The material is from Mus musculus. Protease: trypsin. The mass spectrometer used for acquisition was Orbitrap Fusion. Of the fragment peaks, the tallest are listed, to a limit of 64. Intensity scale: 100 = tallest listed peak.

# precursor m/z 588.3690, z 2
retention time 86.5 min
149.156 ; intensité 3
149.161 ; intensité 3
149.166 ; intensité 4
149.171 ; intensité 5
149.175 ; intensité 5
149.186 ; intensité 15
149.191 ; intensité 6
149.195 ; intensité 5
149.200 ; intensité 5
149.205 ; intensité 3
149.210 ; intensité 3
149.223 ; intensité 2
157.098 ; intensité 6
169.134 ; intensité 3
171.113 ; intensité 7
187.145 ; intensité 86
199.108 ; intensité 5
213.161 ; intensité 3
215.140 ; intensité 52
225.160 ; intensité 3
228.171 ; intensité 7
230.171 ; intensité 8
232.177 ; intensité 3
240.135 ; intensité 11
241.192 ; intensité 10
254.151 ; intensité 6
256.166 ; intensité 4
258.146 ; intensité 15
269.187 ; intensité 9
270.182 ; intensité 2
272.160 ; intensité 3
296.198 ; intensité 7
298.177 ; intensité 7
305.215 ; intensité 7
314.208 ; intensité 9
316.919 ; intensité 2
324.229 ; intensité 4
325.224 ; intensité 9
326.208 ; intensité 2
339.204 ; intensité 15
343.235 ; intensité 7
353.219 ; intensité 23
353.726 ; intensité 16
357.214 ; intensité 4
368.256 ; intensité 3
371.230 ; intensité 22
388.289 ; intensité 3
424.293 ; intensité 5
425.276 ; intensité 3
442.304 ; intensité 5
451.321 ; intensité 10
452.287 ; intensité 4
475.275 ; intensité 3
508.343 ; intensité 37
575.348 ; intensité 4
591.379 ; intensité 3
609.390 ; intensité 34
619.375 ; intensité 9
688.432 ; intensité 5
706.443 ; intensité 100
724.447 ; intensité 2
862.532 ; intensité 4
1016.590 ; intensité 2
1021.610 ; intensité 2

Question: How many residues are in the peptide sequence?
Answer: Peptide length = 9 residues.

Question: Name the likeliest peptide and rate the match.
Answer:
1) TIVGVPTGK[+304.2071], high

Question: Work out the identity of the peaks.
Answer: 157.098 is int VG; 171.113 is int PT-CO; 187.145 is a2; 199.108 is int PT; 213.161 is int IV; 215.140 is b2; 254.151 is int GVP; 256.166 is int VGV; 270.182 is int IVG; 296.198 is b3-H2O; 298.177 is int VPT; 305.215 is cleaved tag; 314.208 is b3; 343.235 is a4; 353.219 is b4-H2O; 353.726 is y4²⁺; 371.230 is b4; 451.321 is y1; 452.287 is b5-H2O; 508.343 is y2; 591.379 is y3-H2O; 609.390 is y3; 688.432 is y4-H2O; 706.443 is y4; 862.532 is y6